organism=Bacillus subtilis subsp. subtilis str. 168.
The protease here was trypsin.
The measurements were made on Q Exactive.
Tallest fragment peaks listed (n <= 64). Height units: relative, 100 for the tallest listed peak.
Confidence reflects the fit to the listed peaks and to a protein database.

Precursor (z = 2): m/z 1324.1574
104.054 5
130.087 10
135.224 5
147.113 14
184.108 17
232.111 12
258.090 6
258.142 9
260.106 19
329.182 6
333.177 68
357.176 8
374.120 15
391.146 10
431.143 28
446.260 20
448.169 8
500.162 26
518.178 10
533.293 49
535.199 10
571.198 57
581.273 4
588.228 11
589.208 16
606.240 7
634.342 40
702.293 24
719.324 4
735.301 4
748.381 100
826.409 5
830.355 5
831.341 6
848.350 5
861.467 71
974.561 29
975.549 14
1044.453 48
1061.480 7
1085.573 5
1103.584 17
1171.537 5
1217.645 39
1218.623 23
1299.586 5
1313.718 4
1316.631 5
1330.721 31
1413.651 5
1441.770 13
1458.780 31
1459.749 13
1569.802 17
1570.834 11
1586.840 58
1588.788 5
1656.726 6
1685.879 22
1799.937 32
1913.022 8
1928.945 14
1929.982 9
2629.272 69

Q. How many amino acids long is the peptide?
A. It has 24 residues.

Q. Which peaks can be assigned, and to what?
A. M immonium at 104.054, y1-NH3 at 130.087, y1 at 147.113, a2 at 232.111, y2-H2O at 258.142, b2 at 260.106, internal INT at 329.182, y3 at 333.177, internal LEN at 357.176, b3-NH3 at 374.120, b3 at 391.146, b4-NH3 at 431.143, y4 at 446.260, b4 at 448.169, b5-NH3 at 518.178, y5 at 533.293, b5 at 535.199, b6-H2O at 588.228, b6-NH3 at 589.208, b6 at 606.240, y6 at 634.342, b7-NH3 at 702.293, b7 at 719.324, y7 at 748.381, b8-H2O at 830.355, b8-NH3 at 831.341, y8 at 861.467, y9 at 974.561, b10-NH3 at 1044.453, b10 at 1061.480, y10-H2O at 1085.573, y10 at 1103.584, b11-H2O at 1171.537, y11 at 1217.645, b12-H2O at 1299.586, y12 at 1330.721, b13-NH3 at 1413.651, y13-NH3 at 1441.770, y13 at 1458.780, y14-NH3 at 1569.802, y14 at 1586.840, b15-NH3 at 1656.726, y16 at 1799.937

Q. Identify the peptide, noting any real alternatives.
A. QMMGSALENVQQLNEIINTSIGEK
Estimated confidence: very strong

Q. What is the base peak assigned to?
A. m/z 748.381, ion y7, the last 7 residues (NTSIGEK), charge 1+.